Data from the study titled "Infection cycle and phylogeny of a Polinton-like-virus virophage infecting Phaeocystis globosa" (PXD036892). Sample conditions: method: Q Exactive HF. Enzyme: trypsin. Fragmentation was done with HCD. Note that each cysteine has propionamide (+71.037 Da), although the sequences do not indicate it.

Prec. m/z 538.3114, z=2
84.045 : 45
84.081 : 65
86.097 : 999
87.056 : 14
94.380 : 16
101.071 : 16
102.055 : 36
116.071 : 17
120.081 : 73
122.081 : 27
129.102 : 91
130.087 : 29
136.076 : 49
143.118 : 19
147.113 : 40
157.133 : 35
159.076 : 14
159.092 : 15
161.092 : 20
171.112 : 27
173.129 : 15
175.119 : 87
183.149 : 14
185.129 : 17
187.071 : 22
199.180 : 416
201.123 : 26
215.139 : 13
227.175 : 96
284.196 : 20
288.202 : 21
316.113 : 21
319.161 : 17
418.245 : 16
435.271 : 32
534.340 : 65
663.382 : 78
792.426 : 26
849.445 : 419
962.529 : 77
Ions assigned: y1 = 175.119, y2 = 288.202, y3 = 435.271, y4 = 534.340, y5 = 663.382, y6 = 792.426, y7 = 849.445, y8 = 962.529, b2 = 227.175, b3 = 284.196, y3-NH3 = 418.245, a2 = 199.180, internal-LG-CO = 143.118, internal-GE-CO = 159.076, internal-LG = 171.112, internal-GE = 187.071, internal-GEE = 316.113, imm. E-H2O = 84.045, imm. L/I = 86.097, imm. E = 102.055, imm. F = 120.081
ID: ILGEEVFLR (0.99)
Calculated monoisotopic mass: 1074.6073 Da | Cleavages seen: 8 of 8 | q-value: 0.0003 | From protein: Protoporphyrinogen oxidase (PANT1444_LOCUS7479, A0A7S0EFG3) | Residues: 217-225 | Neutral mass: 1074.608 Da | Stretches of unproven order: none